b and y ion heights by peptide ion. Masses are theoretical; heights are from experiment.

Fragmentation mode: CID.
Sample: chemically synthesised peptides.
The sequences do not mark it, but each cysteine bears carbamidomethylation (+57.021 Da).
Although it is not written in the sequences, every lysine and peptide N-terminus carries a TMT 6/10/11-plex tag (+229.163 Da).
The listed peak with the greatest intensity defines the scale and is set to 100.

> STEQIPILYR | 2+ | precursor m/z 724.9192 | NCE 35
317.202 11 b1
338.182 6 y2
418.250 8 b2
451.266 6 y3
547.292 33 b3
564.350 5 y4
661.403 61 y5
675.351 69 b4
774.487 16 y6
788.435 100 b5
885.488 13 b6
902.546 41 y7
998.572 38 b7
1031.588 15 y8
1111.656 28 b8
1132.636 28 y9
1274.719 19 b9

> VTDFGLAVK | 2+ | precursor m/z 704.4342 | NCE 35
329.239 13 b1
330.236 1 y4 2+
376.276 31 y1
430.286 6 b2
475.344 21 y2
545.313 98 b3
546.381 36 y3
659.465 7 y4
692.382 11 b4
716.487 17 y5
749.403 10 b5
862.487 22 b6
863.555 100 y6
933.524 30 b7
978.582 12 y7
1032.593 22 b8
1079.630 41 y8

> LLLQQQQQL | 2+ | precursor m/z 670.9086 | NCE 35
260.160 21 y2
343.254 21 b1
388.219 17 y3
456.338 46 b2
516.278 21 y4
569.422 100 b3
644.336 42 y5
697.481 92 b4
772.395 58 y6
825.540 75 b5
885.479 29 y7
953.598 100 b6
998.563 25 y8
1081.657 96 b7

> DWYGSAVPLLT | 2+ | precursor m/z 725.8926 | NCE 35
233.150 1 y2
443.286 45 y4
542.355 3 y5
694.340 1 b3
909.430 4 b6
1008.499 100 b7
1218.636 5 b9

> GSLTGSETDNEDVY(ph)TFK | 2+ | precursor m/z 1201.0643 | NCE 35
374.224 3 b2
376.276 14 y1
487.308 10 b3
523.344 11 y2
588.355 12 b4
624.392 17 y3
645.377 9 b5
732.409 9 b6
770.842 1 y10 2+
861.452 22 b7
867.422 26 y4
878.879 3 y12 2+
907.390 2 y13 2+
957.914 3 y14 2+
962.499 12 b8
966.490 55 y5
1014.456 3 y15 2+
1057.972 2 y16 2+
1077.526 100 b9
1081.517 26 y6
1191.569 13 b10
1210.559 1 y7
1320.612 21 b11
1324.602 66 y8
1435.639 53 b12
1439.629 10 y9
1534.707 16 b13
1540.677 18 y10
1669.720 2 y11
1756.752 5 y12
1777.737 5 b14
1813.773 10 y13
1878.784 3 b15
1914.821 4 y14

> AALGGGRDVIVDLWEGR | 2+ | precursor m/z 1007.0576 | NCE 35
301.207 6 b1
361.183 1 y3
372.244 3 b2
464.264 1 b8 2+
485.328 10 b3
513.798 1 b9 2+
542.350 2 b4
543.801 1 y9 2+
547.262 4 y4
570.340 3 b10 2+
601.314 1 y10 2+
619.875 1 b11 2+
656.393 1 b6
660.346 85 y5
677.388 12 b12 2+
733.930 3 b13 2+
764.897 3 y14 2+
775.373 6 y6
812.494 8 b7
821.439 3 y15 2+
826.970 3 b14 2+
856.958 2 y16 2+
874.442 4 y7
891.491 6 b15 2+
920.002 10 b16 2+
927.521 24 b8
987.526 6 y8
1026.589 1 b9
1086.594 19 y9
1139.673 3 b10
1201.621 8 y10
1238.742 5 b11
1353.769 100 b12
1357.722 1 y11
1414.744 1 y12
1466.853 3 b13
1528.787 10 y14
1712.908 6 y16
1781.975 9 b15
1838.996 7 b16

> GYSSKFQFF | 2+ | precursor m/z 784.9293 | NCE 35
287.192 4 b1
313.155 1 y2
450.255 8 b2
491.292 19 b5 2+
537.287 6 b3
564.826 29 b6 2+
624.319 3 b4
628.856 73 b7 2+
641.837 5 y8 2+
702.390 100 b8 2+
945.540 5 y5
981.577 4 b5
1032.572 7 y6
1119.604 11 y7
1128.645 5 b6
1256.704 2 b7
1282.667 3 y8

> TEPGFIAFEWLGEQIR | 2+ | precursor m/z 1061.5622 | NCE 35
331.218 7 b1
416.262 8 y3
460.260 46 b2
545.304 2 y4
557.313 2 b3
602.326 10 y5
614.335 7 b4
715.410 9 y6
761.403 31 b5
831.936 1 y14 2+
874.487 24 b6
896.457 1 y15 2+
901.489 44 y7
945.524 22 b7
1030.532 22 y8
1092.593 11 b8
1177.600 23 y9
1221.635 33 b9
1248.637 42 y10
1361.721 21 y11
1407.715 10 b10
1508.790 5 y12
1520.799 10 b11
1565.811 7 y13
1577.820 3 b12
1662.864 100 y14
1706.863 7 b13
1791.906 9 y15
1834.921 3 b14
1948.005 4 b15

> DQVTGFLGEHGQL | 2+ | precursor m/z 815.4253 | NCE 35
345.197 16 b1
454.241 18 y4
473.256 9 b2
529.767 1 y10 2+
572.324 15 b3
583.283 2 y5
640.305 19 y6
643.330 24 y12 2+
657.338 77 b10 2+
673.372 13 b4
685.849 51 b11 2+
730.393 13 b5
749.878 100 b12 2+
753.389 12 y7
877.462 41 b6
900.457 3 y8
957.479 9 y9
990.546 48 b7
1047.567 18 b8
1058.526 10 y10
1157.595 3 y11
1176.610 82 b9
1285.654 5 y12
1313.669 7 b10
1370.690 2 b11

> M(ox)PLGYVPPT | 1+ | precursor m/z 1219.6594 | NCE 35
377.206 2 b1
587.342 1 b3
644.364 2 b4
807.427 20 b5
843.461 5 y8
906.496 100 b6
1003.548 2 b7
1100.601 1 b8

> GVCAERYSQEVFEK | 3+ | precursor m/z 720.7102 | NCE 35
287.192 8 b1
376.276 50 y1
386.260 12 b2
451.739 23 b6 2+
504.782 2 y6 2+
505.318 35 y2
533.271 6 b7 2+
546.291 17 b3
576.787 6 b8 2+
617.328 23 b4
640.816 23 b9 2+
652.387 92 y3
705.338 100 b10 2+
707.880 52 y9 2+
746.370 38 b5
751.455 58 y4
754.872 48 b11 2+
772.401 6 y10 2+
807.920 10 y11 2+
828.406 35 b12 2+
880.498 23 y5
887.935 44 y12 2+
892.927 75 b13 2+
902.472 46 b6
937.469 17 y13 2+
1008.556 8 y6
1095.588 10 y7
1152.567 2 b8
1258.652 12 y8
1280.625 4 b9
1409.668 4 b10
1508.736 4 b11
1655.805 2 b12
1784.848 2 b13

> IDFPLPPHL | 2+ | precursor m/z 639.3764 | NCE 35
269.161 10 y2
343.254 1 b1
366.214 7 y3
458.281 34 b2
463.266 62 y4
573.829 46 b8 2+
576.350 1 y5
605.350 8 b3
673.403 2 y6
702.402 3 b4
815.486 100 b5
820.472 23 y7
912.539 7 b6

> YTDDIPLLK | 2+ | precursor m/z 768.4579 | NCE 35
376.276 17 y1
393.234 7 b1
489.360 9 y2
494.281 4 b2
602.444 3 y3
609.308 41 b3
699.497 66 y4
724.335 100 b4
812.581 58 y5
837.419 37 b5
927.608 32 y6
934.472 2 b6
1042.635 6 y7
1047.556 7 b7
1143.682 12 y8
1160.640 9 b8